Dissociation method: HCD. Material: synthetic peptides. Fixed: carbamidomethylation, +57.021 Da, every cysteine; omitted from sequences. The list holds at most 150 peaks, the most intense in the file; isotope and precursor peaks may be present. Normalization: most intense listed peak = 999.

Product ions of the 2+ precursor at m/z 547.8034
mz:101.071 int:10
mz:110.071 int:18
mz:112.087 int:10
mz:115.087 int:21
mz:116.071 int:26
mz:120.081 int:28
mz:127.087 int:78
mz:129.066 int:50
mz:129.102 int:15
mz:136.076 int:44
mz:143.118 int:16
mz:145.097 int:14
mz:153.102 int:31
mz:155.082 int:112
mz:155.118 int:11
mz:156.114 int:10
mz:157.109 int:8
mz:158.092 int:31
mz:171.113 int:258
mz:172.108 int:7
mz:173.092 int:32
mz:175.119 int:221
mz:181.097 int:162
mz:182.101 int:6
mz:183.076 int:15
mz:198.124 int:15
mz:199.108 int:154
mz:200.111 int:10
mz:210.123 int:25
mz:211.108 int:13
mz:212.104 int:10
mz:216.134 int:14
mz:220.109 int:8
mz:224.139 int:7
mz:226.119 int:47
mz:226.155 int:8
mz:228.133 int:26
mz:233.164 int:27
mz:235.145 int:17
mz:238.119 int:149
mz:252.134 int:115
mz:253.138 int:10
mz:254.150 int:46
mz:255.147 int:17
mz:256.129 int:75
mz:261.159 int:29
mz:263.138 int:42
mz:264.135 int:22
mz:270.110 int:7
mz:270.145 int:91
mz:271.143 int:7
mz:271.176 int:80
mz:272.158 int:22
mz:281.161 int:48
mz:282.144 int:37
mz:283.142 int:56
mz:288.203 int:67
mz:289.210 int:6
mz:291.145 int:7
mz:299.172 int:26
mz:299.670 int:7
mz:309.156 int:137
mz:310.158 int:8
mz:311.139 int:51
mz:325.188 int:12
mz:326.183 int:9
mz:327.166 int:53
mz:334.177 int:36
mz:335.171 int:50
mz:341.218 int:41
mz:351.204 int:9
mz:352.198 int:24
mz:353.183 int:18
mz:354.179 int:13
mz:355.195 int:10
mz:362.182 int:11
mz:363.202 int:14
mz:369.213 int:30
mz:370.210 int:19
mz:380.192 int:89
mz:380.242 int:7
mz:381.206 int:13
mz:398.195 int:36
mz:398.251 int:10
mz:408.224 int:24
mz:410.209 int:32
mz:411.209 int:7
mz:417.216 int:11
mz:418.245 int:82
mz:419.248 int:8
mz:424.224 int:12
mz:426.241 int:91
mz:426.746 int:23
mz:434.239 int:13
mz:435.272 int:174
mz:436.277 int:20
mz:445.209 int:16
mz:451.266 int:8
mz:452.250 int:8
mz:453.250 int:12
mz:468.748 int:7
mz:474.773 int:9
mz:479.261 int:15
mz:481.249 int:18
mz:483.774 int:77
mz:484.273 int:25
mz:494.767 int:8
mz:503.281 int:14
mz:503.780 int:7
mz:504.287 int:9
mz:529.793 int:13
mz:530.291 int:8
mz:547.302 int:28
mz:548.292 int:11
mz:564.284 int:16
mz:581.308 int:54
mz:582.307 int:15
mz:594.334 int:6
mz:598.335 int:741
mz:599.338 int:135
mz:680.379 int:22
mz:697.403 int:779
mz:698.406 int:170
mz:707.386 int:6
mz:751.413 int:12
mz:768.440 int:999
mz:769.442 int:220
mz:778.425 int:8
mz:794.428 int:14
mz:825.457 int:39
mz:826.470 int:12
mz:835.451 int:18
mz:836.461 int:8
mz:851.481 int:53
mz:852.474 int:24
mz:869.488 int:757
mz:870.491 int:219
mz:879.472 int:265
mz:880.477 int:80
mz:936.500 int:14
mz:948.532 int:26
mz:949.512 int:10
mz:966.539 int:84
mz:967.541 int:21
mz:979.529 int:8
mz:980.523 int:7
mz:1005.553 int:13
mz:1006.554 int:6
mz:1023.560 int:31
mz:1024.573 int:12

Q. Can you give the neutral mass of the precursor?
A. Taking the proton mass 1.00728 off the m/z and then multiplying by 2 gives 1093.592 Da.

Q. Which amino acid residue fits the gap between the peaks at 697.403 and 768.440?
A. The gap equals 71.037 and corresponds to alanine (A), which has a residue mass of 71.037.

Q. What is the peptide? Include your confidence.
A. AGPTAVYFLR - 99%

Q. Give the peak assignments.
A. 101.071 a2, 112.087 R-NH3 immonium, 120.081 F immonium, 127.087 int. GP-CO, 129.066 b2, 136.076 Y immonium, 143.118 int. AV-CO, 145.097 int. TA-CO, 155.082 int. GP, 157.109 y1-H2O, 158.092 y1-NH3, 171.113 int. AV, 173.092 int. TA, 175.119 y1, 181.097 int. PT-H2O, 182.101 int. PT-H2O isotope, 198.124 a3, 199.108 int. PT, 200.111 int. PT isotope, 226.119 b3, 233.164 int. FL-CO, 235.145 int. VY-CO, 238.119 int. GPT-H2O, 252.134 int. PTA-H2O, 253.138 int. PTA-H2O isotope, 256.129 int. GPT, 261.159 int. FL, 263.138 int. VY, 270.145 int. PTA, 271.176 y2-NH3, 283.142 int. YF-CO, 288.203 y2, 299.172 a4, 309.156 b4-H2O, 310.158 b4-H2O isotope, 311.139 int. YF, 327.166 b4, 334.177 int. AVY, 369.213 int. PTAV, 380.192 b5-H2O, 410.209 int. VYF, 411.209 int. VYF isotope, 418.245 y3-NH3, 419.248 y3-NH3 isotope, 424.224 int. YFL, 426.241 y7-H2O++, 426.746 y7-H2O++ isotope, 435.272 y3, 436.277 y3 isotope, 474.773 y8-H2O++, 479.261 b6-H2O, 483.774 y8++, 484.273 y8++ isotope, 503.281 y9-H2O++, 503.780 y9-H2O++ isotope, 581.308 y4-NH3, 582.307 y4-NH3 isotope, 598.335 y4, 599.338 y4 isotope, 680.379 y5-NH3, 697.403 y5, 698.406 y5 isotope, 751.413 y6-NH3, 768.440 y6, 769.442 y6 isotope, 851.481 y7-H2O, 869.488 y7, 870.491 y7 isotope, 948.532 y8-H2O, 949.512 y8-NH3, 966.539 y8, 967.541 y8 isotope, 1005.553 y9-H2O, 1006.554 y9-H2O isotope, 1023.560 y9

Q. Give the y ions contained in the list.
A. y1, y2, y3, y4, y5, y6, y7, y8 and y9.

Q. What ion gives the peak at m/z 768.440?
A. That peak, m/z 768.440, is y6: the last 6 residues (AVYFLR), charge 1+.